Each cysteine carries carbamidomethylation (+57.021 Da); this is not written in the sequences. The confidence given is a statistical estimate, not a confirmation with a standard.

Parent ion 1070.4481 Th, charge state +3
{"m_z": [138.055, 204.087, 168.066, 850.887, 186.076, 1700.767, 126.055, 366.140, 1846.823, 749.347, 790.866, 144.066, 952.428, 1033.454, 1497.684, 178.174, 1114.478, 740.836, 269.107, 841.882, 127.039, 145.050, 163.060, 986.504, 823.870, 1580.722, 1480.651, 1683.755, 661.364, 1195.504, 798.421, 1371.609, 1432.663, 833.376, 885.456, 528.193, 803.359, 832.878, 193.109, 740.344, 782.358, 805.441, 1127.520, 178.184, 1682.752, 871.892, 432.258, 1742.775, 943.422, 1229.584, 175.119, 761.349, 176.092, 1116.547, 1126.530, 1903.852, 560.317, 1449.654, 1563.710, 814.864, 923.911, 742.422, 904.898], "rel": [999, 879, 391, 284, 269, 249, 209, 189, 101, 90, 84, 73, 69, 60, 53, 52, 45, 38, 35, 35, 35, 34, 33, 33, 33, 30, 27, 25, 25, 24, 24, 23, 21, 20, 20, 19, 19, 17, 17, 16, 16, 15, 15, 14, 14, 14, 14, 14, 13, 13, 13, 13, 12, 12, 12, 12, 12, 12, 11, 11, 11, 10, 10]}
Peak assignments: y(1) (175.12), y(4) (432.26), y(5) (560.32), y(6) (661.36), y(7) (798.42), y(8) (885.46), y(9) (986.50), y(11) (1229.58), b(2) (269.11), HexNAc fragment (138.06), HexNAc fragment (144.07), HexNAc-2H2O (168.07), HexNAc-H2O (186.08), HexNAc (204.09), HexHexNAc (366.14), Hex2HexNAc (528.19), Y0²⁺ (749.35), Y1²⁺ (850.89), Y1+Fuc²⁺ (923.91), Y2²⁺ (952.43), Y3²⁺ (1033.45), Y4²⁺ (1114.48), Y5²⁺ (1195.50), Y0 (1497.68), Y1 (1700.77), Y1+Fuc (1846.82), Y2 (1903.85)
Possible peptides:
* HMNETSHTQGSLR with an N-glycan of about 1712 Da, composition not settled - 90%
Observed mass: 3208.322 Da

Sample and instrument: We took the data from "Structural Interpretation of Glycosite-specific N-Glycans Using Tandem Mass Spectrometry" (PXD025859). The study develops StrucGP, an algorithm for interpreting site-specific N-glycan structures on intact glycopeptides from tandem mass spectra. Intact glycopeptides from mouse brain, Drosophila cells and a mixture of four standard glycoproteins were analysed, using different combinations of desalting and enrichment columns and exoglycosidase digestions (sialidase, fucosidase, hexosaminidase, galactosidase) to validate the structure assignments. Recorded for this sample: organism: Mus musculus; material: brain; treatment: untreated; extract: MAX glycopeptide enrichment. The protease used was trypsin. Tandem mass spectra were obtained on Orbitrap Fusion Lumos by means of HCD fragmentation.